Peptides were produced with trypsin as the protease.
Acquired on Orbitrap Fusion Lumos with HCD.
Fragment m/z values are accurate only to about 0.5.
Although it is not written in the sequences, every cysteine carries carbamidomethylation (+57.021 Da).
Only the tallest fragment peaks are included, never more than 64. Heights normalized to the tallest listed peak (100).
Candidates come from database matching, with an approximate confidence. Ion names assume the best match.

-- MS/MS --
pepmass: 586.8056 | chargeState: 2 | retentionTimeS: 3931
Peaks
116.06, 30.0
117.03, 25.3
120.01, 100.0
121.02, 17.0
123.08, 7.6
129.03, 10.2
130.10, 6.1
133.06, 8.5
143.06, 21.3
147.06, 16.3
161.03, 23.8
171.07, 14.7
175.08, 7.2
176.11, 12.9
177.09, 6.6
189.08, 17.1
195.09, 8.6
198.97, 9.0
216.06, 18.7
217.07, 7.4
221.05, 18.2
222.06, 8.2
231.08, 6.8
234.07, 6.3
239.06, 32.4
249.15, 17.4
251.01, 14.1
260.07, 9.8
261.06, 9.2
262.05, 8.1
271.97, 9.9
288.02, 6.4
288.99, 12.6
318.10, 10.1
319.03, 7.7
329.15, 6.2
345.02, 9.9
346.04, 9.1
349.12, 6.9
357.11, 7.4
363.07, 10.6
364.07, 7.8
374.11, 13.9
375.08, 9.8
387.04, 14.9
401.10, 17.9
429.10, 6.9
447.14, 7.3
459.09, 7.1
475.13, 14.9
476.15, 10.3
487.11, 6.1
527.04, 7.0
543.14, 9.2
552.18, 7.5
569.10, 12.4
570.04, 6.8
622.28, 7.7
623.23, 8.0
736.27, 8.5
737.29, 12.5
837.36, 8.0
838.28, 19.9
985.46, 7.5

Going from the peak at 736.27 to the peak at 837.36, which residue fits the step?
Between the peaks lies a gap of 101.09, matching threonine (T), for which the residue mass is 101.05.

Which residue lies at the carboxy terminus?
Lysine, K.

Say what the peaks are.
120.01: imm. F
129.03: y1-H2O+
147.06: y1+
161.03: a2+
171.07: b2-H2O+
189.08: b2+
260.07: y2+
318.10: b3-H2O+
357.11: y3-NH3+
374.11: y3+
475.13: y4+
543.14: y9++
622.28: y5+
736.27: y6+
837.36: y7+

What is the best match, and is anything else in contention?
STFTNFTNIK (99%)